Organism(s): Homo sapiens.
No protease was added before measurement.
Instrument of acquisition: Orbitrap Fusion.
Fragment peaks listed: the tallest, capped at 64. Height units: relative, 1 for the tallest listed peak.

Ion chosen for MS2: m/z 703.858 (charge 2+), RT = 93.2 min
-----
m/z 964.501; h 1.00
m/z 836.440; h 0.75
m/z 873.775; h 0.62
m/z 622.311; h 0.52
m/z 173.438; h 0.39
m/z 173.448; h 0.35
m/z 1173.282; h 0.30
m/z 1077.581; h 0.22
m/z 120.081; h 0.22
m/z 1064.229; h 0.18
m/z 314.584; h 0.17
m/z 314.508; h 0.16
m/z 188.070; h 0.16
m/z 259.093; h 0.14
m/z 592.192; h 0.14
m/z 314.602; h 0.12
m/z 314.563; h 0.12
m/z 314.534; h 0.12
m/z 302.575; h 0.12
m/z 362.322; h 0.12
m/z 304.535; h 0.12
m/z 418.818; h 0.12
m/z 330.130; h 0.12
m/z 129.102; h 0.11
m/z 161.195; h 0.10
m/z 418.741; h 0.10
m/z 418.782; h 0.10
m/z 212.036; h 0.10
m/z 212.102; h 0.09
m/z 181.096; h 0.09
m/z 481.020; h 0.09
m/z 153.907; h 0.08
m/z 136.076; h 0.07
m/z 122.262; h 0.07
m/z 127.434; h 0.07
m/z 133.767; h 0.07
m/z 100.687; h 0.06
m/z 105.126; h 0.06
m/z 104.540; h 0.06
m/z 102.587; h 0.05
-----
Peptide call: EEALQTIFNRW
Posterior probability: 99%
PTMs: none; Formula: C64H95N17O19; Bond coverage: 5 of 10; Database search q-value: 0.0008; Protein's organism: Homo sapiens
Peak annotations:
964.50	y7
836.44	y6
622.31	y4
1077.58	y8
120.08	immonium F
259.09	b2
330.13	b3